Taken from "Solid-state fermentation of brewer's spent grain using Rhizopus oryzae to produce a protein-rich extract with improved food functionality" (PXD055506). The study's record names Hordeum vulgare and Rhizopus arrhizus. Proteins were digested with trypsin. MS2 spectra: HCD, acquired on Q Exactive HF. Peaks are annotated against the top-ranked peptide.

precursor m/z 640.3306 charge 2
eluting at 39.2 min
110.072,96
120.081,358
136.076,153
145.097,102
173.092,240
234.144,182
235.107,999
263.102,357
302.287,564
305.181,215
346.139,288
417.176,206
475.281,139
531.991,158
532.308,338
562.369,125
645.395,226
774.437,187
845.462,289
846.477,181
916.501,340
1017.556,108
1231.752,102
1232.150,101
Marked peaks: 234.144 is y2 | 305.181 is y3 | 475.281 is y5 | 532.308 is y6 | 645.395 is y7 | 774.437 is y8 | 845.462 is y9 | 916.501 is y10 | 1017.556 is y11 | 263.102 is b2 | 346.139 is b3-18 | 417.176 is b4-18 | 235.107 is a2 | 145.097 is internal TA-28 | 173.092 is internal TA | 120.081 is imm. F
Putative peptide: DFTAAELGGLASK
Posterior probability: 0.99
Modifications: none; Backbone bonds with an ion: 9 of 12; Measured neutral mass: 1278.647 Da